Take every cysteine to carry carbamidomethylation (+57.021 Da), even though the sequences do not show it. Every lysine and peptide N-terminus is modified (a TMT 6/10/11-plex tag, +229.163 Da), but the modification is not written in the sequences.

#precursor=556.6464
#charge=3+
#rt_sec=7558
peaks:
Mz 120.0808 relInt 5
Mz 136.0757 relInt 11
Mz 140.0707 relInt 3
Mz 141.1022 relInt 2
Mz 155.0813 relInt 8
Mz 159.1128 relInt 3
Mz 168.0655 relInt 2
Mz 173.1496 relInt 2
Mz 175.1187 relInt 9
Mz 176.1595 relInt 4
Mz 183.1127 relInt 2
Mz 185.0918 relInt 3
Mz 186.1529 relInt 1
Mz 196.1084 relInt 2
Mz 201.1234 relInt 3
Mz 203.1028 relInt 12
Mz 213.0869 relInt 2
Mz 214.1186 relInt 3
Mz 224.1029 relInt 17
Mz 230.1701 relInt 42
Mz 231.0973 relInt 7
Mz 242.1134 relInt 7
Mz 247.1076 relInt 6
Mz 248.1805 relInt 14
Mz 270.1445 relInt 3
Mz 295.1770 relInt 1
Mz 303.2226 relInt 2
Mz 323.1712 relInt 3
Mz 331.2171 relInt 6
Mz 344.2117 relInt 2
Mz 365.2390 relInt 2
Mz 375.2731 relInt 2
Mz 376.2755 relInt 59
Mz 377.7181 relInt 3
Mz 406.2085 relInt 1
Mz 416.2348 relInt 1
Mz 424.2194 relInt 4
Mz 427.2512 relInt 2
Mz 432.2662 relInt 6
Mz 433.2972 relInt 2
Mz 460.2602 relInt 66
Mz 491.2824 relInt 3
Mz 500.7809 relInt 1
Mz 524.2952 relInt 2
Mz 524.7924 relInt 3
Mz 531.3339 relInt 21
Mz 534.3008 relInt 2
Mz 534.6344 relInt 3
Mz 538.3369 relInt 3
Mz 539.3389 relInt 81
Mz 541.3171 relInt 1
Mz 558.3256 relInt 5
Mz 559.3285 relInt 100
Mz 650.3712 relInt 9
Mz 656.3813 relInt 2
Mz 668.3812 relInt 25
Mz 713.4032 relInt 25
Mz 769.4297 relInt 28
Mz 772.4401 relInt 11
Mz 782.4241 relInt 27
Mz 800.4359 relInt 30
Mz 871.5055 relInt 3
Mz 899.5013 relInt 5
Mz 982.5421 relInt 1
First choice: TEVPGSVTEYK
Estimated confidence: 99%
Precursor error: -0.6 ppm; Matched intensity: 85%; Cleavages seen: 10 of 10; From protein: Mannose-6-phosphate isomerase (MPI, P34949); Position in protein: 350-360; Protein's organism: Homo sapiens
Peaks accounted for: 136.0757 (immonium Y), 155.0813 (int(PG)), 183.1127 (int(VT-H2O)), 201.1234 (int(VT)), 203.1028 (int(TE-CO)), 213.0869 (int(TE-H2O)), 224.1029 (int(PGS-H2O)), 230.1701 (cleaved tag), 231.0973 (int(TE)), 242.1134 (int(PGS)), 303.2226 (a1), 331.2171 (b1), 376.2755 (y1), 432.2662 (a2), 460.2602 (b2), 531.3339 (a3), 539.3389 (y2), 541.3171 (b3-H2O), 559.3285 (b3), 650.3712 (y3-H2O), 656.3813 (b4), 668.3812 (y3), 713.4032 (b5), 769.4297 (y4), 772.4401 (a6), 782.4241 (b6-H2O), 800.4359 (b6), 871.5055 (a7), 899.5013 (b7), 982.5421 (b8-H2O)

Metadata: The sample originates from Homo sapiens. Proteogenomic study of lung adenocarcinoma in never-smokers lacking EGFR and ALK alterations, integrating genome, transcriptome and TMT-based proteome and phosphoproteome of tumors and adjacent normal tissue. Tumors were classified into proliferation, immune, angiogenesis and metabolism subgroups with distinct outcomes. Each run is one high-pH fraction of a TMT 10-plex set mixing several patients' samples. Conditions of this sample: material: lung tissue; clinical group: never-smoker lung adenocarcinoma without EGFR or ALK alteration; extract: tryptic peptides, high-pH reversed-phase fraction, global proteome; fraction: 8. Digestion was done with trypsin. MS2 spectra: HCD, acquired on Q Exactive.